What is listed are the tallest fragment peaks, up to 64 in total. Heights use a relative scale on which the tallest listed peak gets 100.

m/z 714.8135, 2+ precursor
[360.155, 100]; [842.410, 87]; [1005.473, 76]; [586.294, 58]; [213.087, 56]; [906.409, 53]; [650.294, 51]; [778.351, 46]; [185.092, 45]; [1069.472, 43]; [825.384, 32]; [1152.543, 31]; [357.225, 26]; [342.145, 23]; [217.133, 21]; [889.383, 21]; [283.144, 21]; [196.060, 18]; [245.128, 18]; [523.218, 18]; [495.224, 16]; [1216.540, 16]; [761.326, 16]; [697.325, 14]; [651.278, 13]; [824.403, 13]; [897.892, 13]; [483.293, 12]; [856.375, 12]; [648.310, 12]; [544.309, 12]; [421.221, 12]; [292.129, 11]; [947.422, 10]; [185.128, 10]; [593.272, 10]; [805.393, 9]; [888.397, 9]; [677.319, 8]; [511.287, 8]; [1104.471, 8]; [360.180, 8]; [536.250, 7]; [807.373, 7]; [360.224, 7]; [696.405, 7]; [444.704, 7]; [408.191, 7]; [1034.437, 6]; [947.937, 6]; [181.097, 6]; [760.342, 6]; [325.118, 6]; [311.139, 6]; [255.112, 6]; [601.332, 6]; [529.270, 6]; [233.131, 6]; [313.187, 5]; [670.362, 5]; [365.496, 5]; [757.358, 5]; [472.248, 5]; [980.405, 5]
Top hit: DPFYQQGGDM[Oxidation]VR (0.99)
Formula: C61H89N17O21S; Calculated monoisotopic mass: 1427.6140 Da; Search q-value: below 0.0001; Protein: Sulfur oxidation protein SoxB (soxB, Q8KDM5)
Annotated peaks: 421.22 [y3+ +M[Oxidation]VR]; 536.25 [y4+ +D]; 593.27 [y5+ +G]; 650.29 [y6+ +G]; 778.35 [y7+ +Q]; 906.41 [y8+ +Q]; 1069.47 [y9+ +Y]; 1216.54 [y10+ +F]; 213.09 [b2+ +DP]; 360.16 [b3+ +F]; 523.22 [b4+ +Y]; 651.28 [b5+ +Q]; 357.23 [y3-CH4SO+]; 472.25 [y4-CH4SO+]; 529.27 [y5-CH4SO+]; 586.29 [y6-CH4SO+]; 760.34 [y7-H2O+]; 842.41 [y8-CH4SO+]; 888.40 [y8-H2O+]; 889.38 [y8-NH3+]; 444.70 [y8-H2O++]; 1005.47 [y9-CH4SO+]; 1152.54 [y10-CH4SO+]; 342.15 [b3-H2O+]; 761.33 [b6-H2O+]; 185.09 [a2+]; 495.22 [a4+]; 217.13 [int(PF-CO)]; 245.13 [int(PF)]; 283.14 [int(FY-CO)]; 292.13 [int(YQ)]; 311.14 [int(FY)]; 408.19 [int(PFY)]

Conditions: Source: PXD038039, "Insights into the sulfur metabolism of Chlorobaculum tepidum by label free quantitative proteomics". Sample source (organism): Chlorobaculum tepidum TLS. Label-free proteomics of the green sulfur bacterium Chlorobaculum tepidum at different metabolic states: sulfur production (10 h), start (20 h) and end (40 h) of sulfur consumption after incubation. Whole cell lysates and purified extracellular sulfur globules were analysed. Lysis in S-TRAP buffer, TCEP/IAA, S-TRAP digestion, C18 desalting; nanoLC (C18, 45 min gradient for globules, 180 min for cells) on Orbitrap Fusion Lumos, DDA, HCD. Recorded for this sample: material: whole cell lysate; time: 40 hours post incubation. Protease for the digest: trypsin. Peptides were fragmented with HCD.